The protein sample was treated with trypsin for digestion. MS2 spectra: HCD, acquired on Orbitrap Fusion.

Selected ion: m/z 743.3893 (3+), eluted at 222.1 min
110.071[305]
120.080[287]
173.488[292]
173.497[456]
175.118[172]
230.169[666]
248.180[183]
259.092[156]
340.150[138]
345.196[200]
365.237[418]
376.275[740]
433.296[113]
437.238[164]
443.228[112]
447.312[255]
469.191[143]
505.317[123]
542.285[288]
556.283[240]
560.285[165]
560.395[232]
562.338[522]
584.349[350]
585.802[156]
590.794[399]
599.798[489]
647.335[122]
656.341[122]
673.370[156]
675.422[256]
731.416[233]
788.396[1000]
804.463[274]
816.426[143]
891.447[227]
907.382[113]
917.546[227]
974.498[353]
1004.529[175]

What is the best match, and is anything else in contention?
1. (tmt)-DNTLDPPLELC(cam)FPAQLR: 0.99

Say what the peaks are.
120.08 Imm-F; 175.12 y1; 230.17 cleaved tag; 345.20 b1; 437.24 PPLE internal; 560.29 b3; 584.35 y5; 656.34 b4-NH3; 673.37 b4; 731.42 y6; 788.40 b5; 891.45 y7; 1004.53 y8

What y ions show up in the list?
y1, y5, y6, y7 and y8.

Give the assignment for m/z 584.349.
The identity of the m/z 584.349 peak is y5: the last 5 residues (PAQLR), charge 1+.

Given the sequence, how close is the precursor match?
The error is -2.2 ppm, given a calculated m/z of 743.3909.